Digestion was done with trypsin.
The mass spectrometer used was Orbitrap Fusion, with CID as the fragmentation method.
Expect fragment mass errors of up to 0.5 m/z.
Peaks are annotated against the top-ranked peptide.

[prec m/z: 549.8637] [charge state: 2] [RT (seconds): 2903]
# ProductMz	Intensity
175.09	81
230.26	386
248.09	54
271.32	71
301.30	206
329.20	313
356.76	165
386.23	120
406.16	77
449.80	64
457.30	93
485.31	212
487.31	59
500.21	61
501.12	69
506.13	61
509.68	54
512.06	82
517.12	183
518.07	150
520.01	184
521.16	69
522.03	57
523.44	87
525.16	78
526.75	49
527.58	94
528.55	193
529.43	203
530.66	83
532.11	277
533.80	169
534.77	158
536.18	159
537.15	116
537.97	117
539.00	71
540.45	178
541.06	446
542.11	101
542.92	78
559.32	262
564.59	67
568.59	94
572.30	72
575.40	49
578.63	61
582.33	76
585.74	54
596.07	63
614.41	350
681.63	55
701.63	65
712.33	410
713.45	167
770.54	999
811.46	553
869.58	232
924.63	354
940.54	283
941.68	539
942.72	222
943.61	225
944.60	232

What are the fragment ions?
y(1) (175.09); a(1) (301.30); b(1) (329.20); b(2) (386.23); a(3) (457.30); b(3) (485.31); precursor-H2O(2+) (541.06); y(5) (614.41); b(5) (712.33); y(6) (713.45); y(7) (770.54); b(6) (811.46); b(7) (924.63)

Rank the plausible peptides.
1. [TMT6plex]-VGVGK[Acetyl]VIR - near certain, 99%

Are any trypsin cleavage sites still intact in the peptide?
There are none.

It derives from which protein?
Peptidyl-prolyl cis-trans isomerase FKBP3 (FKBP3, Q00688), residues 166 to 173.

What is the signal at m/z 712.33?
m/z 712.33 is assigned as b(5), that is, the first 5 residues (VGVGK), charge 1+.